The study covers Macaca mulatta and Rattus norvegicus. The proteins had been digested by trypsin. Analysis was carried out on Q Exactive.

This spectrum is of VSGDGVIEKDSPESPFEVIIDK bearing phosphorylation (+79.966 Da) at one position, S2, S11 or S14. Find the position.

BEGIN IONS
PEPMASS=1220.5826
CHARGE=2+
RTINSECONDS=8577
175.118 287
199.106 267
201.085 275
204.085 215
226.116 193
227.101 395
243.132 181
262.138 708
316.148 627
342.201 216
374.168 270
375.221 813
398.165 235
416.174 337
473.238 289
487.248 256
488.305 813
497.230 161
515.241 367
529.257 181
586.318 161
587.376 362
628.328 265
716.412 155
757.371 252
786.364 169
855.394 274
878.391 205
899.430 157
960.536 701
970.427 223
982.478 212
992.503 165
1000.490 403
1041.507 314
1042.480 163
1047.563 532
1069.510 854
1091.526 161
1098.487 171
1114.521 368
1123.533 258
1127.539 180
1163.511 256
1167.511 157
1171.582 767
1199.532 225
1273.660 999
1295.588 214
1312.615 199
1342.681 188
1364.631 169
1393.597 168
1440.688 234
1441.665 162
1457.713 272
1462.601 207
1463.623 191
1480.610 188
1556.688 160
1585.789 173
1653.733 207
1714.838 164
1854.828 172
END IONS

The observation of y9 at 1047.563, y11 at 1273.660 and b13 at 1393.597 is consistent with S11 and inconsistent with S14. The observation of b5 at 416.174, b6 at 515.241 and b10 at 1000.490 is consistent with S11 and inconsistent with S2. So it is S11: VSGDGVIEKDS[+79.9663]PESPFEVIIDK.

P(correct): 0.99
Ions assigned:
* 199.106 = int(PE-CO)
* 226.116 = b3-H2O
* 227.101 = int(PE)
* 243.132 = int(IE)
* 262.138 = y2
* 342.201 = int(VIE)
* 374.168 = int(PFE)
* 375.221 = y3
* 398.165 = b5-H2O
* 416.174 = b5
* 473.238 = int(PFEV)
* 487.248 = a6
* 488.305 = y4
* 497.230 = b6-H2O
* 515.241 = b6
* 586.318 = int(PFEVI)
* 587.376 = y5
* 628.328 = b7
* 716.412 = y6
* 757.371 = b8
* 878.391 = b17-H3PO4^2+
* 960.536 = y8
* 982.478 = b10-H2O
* 992.503 = y18-H3PO4^2+
* 1000.490 = b10
* 1041.507 = y18^2+
* 1047.563 = y9
* 1069.510 = b11-H3PO4
* 1127.539 = y20^2+
* 1167.511 = b11
* 1171.582 = p-H3PO4^2+
* 1273.660 = y11
* 1295.588 = b13-H3PO4
* 1342.681 = y12-H3PO4
* 1393.597 = b13
* 1440.688 = y12
* 1457.713 = y13-H3PO4
* 1462.601 = b14-H2O
* 1480.610 = b14
* 1585.789 = y14-H3PO4
* 1714.838 = y15-H3PO4